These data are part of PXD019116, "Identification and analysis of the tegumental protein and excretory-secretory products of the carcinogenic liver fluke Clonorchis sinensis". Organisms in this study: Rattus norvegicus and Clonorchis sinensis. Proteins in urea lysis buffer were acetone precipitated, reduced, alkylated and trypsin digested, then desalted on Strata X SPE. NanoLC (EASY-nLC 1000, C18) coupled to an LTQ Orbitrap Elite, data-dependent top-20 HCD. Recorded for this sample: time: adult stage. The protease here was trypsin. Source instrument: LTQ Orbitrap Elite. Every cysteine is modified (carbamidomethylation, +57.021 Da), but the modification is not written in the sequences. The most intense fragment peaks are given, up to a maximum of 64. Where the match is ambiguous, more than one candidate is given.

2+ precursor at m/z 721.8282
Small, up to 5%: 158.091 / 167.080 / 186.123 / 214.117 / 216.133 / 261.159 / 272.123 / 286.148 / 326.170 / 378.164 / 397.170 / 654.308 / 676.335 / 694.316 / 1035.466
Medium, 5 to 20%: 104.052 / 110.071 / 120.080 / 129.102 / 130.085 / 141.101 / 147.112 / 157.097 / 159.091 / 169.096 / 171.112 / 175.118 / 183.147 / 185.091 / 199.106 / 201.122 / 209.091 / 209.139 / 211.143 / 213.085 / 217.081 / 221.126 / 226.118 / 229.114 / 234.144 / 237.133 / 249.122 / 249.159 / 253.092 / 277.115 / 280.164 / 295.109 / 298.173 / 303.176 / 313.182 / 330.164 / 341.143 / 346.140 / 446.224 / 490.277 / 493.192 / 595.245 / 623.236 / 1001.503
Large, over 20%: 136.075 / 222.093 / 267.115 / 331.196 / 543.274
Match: MYIDTFEPDPSK
Probability: 0.99
PTMs: none; Chemical formula: C65H95N13O22S; Calculated monoisotopic mass: 1441.6435 Da; Precursor error: -1.2 ppm; Intensity explained: 60%; Backbone bonds with an ion: 7 of 11; Neutral mass: 1441.642 Da
Peak identities:
a2: 267.115
y3: 331.196
imm(Y): 136.075
y5: 543.274
imm(F): 120.080
b2: 295.109
y2: 234.144
internal PS: 185.091
internal PD: 213.085
imm(M): 104.052
y1-H2O: 129.102
y1: 147.112
y3-H2O: 313.182
internal FE: 277.115
internal TF: 249.122
internal PS-CO: 157.097
internal TF-CO: 221.126
internal IDT: 330.164
y1-NH3: 130.085
y4: 446.224
internal DTFE: 493.192
internal DT: 217.081
internal TFE: 378.164
y2-H2O: 216.133
y6-H2O: 654.308
internal PS-H2O: 167.080
internal PDPS: 397.170
y9: 1035.466